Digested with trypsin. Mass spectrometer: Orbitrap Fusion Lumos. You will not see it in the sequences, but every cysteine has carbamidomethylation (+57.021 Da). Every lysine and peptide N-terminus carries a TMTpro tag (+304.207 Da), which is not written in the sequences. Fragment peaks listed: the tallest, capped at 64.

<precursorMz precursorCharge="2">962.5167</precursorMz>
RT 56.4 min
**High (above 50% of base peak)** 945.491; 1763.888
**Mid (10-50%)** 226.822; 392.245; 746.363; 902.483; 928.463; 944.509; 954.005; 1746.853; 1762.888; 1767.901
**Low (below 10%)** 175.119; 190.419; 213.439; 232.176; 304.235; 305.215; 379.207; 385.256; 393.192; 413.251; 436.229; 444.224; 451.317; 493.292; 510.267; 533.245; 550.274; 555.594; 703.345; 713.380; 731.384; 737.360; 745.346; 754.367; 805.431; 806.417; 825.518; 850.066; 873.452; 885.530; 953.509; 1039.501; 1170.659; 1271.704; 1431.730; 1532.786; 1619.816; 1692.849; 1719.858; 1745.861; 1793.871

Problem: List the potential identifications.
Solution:
- STCTGVEMFRK - 99%

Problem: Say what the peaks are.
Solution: [(305.215, "intact tag"), (392.245, "b1"), (451.317, "y1"), (493.292, "b2"), (737.360, "b10 2+"), (754.367, "b4"), (885.530, "y4"), (953.509, "p-H2O 2+"), (954.005, "p-NH3 2+"), (1039.501, "b7"), (1170.659, "y7"), (1271.704, "y8"), (1431.730, "y9"), (1532.786, "y10")]

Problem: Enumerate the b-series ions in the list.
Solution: b1, b2, b4, b7 and b10.

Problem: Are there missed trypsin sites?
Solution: The enzyme failed to cut after R10, giving a count of 1.

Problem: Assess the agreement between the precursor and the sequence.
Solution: Taking 962.5174 as the calculated m/z, the error equals -0.8 ppm.

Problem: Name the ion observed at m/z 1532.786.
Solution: The peak at m/z 1532.786 comes from y10, that is, the last 10 residues (TCTGVEMFRK), charge 1+.